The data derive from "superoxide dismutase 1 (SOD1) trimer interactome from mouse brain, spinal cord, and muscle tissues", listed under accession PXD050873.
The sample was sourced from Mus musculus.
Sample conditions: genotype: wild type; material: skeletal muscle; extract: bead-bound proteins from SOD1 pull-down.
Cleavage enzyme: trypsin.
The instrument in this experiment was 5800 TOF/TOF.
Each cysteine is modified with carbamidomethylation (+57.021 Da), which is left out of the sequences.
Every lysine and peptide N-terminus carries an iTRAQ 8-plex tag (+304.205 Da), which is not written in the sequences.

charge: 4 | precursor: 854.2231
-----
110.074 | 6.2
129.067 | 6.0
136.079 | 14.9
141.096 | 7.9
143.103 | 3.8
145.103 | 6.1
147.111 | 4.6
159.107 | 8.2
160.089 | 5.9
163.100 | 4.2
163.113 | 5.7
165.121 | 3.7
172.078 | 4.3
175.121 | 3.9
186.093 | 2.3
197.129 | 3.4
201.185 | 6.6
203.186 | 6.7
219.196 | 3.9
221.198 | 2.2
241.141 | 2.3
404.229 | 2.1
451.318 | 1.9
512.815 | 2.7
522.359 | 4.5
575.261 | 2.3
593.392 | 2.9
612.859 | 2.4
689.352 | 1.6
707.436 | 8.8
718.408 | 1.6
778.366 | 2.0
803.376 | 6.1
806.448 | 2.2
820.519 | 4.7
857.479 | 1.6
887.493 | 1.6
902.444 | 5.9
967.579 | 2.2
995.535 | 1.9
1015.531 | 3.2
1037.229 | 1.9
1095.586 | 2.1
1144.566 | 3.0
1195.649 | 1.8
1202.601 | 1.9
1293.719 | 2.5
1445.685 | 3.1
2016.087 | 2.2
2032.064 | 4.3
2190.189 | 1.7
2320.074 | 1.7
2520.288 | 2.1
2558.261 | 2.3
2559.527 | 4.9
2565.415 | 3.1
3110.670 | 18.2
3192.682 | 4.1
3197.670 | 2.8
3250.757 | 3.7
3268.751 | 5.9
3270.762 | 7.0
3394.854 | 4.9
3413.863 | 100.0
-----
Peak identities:
175.121 → y(1)+ +R
404.229 → y(4)+ +TAG
887.493 → y(8)+
806.448 → y(11)++ +KYE
995.535 → y(14)++ +YQS
2190.189 → y(16)+ +SL
1095.586 → y(16)++
1195.649 → y(18)++ +AE
512.815 → b(4)++
612.859 → b(6)++ +AE
1293.719 → b(7)-H2O+
136.079 → immonium Y
Match: SKAEAESLYQSKYEELQITAGR
Chance of being right: 90%
Mods: only the fixed ones
Chemical formula: C129[13C]21H245N38[15N]3O48
Error: +0.8 ppm
Explained intensity: 11%
Bond coverage: 7 of 21
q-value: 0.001
Observed mass: 3412.863 Da
Residues the ladder does not order: S1-E4, A5-E6, S7-L8, Y9-S11, K12-E14, E15-I18, T19-G21